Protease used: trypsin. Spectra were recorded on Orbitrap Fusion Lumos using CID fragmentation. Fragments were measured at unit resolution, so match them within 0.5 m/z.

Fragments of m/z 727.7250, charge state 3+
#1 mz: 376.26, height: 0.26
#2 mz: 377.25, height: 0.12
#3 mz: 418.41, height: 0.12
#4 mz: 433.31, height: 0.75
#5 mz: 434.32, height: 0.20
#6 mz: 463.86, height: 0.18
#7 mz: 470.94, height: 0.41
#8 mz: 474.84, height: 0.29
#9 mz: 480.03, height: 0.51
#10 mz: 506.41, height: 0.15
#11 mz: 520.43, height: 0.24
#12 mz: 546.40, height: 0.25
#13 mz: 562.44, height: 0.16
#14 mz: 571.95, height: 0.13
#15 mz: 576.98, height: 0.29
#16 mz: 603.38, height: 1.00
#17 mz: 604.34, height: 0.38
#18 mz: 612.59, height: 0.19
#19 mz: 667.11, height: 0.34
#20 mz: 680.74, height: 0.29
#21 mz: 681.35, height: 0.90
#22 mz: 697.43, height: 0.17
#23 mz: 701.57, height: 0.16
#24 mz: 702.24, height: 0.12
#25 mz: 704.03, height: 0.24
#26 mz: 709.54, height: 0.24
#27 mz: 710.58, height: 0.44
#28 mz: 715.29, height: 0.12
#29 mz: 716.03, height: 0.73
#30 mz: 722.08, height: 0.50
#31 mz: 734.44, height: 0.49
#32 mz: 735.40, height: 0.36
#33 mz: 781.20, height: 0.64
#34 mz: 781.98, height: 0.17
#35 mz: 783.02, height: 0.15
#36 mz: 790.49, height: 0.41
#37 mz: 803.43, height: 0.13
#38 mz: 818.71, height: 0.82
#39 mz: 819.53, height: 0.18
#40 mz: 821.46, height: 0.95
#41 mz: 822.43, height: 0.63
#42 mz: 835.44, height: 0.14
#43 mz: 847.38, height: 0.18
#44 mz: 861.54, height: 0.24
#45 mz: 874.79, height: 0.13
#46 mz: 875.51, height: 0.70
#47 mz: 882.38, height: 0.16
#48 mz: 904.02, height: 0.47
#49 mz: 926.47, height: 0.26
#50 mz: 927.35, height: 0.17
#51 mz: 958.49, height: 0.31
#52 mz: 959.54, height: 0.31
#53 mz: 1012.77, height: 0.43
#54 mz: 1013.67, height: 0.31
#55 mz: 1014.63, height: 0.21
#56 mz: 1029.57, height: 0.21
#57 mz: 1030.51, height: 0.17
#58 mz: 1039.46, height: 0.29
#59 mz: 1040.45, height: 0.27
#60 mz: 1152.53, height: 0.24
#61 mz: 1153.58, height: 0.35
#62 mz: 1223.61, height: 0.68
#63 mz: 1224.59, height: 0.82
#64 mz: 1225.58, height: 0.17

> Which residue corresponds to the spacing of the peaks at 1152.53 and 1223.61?
The distance between the peaks is 71.08, which fits the residue mass of alanine (A), 71.04.

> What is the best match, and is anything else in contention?
[TMT6plex]-TSSGFGC[Carbamidomethyl]ILAHSMGLGK[TMT6plex]
Confidence in the match: firm, 99%
Other possibilities: nothing close

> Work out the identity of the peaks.
* 376.26 = y(1)
* 433.31 = y(2)
* 434.32 = y(2) M+1
* 506.41 = y(8)-H2O^2
* 520.43 = b(8)^2
* 546.40 = y(3)
* 571.95 = y(9)^2
* 576.98 = b(9)^2
* 603.38 = y(4)
* 604.34 = y(4) M+1
* 612.59 = b(10)^2
* 680.74 = b(11)^2
* 715.29 = b(12)-H2O^2
* 722.08 = precursor-H2O^3
* 734.44 = y(5)
* 803.43 = y(6)-H2O
* 818.71 = b(14)^2
* 821.46 = y(6)
* 822.43 = y(6) M+1
* 874.79 = b(15)^2
* 882.38 = y(15)^2
* 926.47 = b(7) or y(16)^2
* 958.49 = y(7)
* 1029.57 = y(8)
* 1030.51 = y(8) M+1
* 1039.46 = b(8)
* 1152.53 = b(9)
* 1223.61 = b(10)

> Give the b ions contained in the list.
b8, b9, b10, b11, b14 and b15.